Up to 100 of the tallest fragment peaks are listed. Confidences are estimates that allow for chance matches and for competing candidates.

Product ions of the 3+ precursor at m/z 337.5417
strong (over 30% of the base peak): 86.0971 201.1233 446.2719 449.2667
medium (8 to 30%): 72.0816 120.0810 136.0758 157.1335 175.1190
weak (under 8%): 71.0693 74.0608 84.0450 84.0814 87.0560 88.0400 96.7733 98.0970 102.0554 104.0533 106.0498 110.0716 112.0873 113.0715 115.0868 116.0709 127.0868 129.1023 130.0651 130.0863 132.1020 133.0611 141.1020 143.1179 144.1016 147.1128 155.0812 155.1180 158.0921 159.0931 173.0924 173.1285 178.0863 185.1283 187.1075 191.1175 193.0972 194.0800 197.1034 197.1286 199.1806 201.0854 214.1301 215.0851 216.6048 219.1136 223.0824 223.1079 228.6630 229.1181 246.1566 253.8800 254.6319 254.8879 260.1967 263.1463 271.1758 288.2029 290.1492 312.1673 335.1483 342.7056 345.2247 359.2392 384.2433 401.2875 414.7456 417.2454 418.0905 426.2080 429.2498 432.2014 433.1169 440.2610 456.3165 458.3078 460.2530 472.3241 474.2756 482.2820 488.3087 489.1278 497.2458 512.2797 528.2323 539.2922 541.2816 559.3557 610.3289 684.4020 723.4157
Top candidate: LGRPDALLR - 99%
Chemical formula: C44H79N15O12
Explained intensity: 46%
Bond coverage: 6 of 8
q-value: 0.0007
Explained peaks: 86.0971 [L/I immonium], 88.0400 [D immonium], 112.0873 [R-NH3 immonium], 143.1179 [a2], 157.1335 [internal AL-CO], 158.0921 [y1-NH3], 175.1190 [y1], 185.1283 [internal AL], 214.1301 [internal GR], 271.1758 [y2-NH3], 288.2029 [y2], 342.7056 [y6 2+], 401.2875 [y3], 426.2080 [internal GRPD], 440.2610 [y8-H2O 2+], 449.2667 [y8 2+], 472.3241 [y4], 539.2922 [b5], 610.3289 [b6], 684.4020 [y6], 723.4157 [b7]

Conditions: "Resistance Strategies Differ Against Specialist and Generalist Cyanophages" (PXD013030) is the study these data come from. Sample conditions: organism: Synechococcus; treatment: cyanophage infection. Proteins were digested with trypsin. Instrument: Q Exactive, HCD.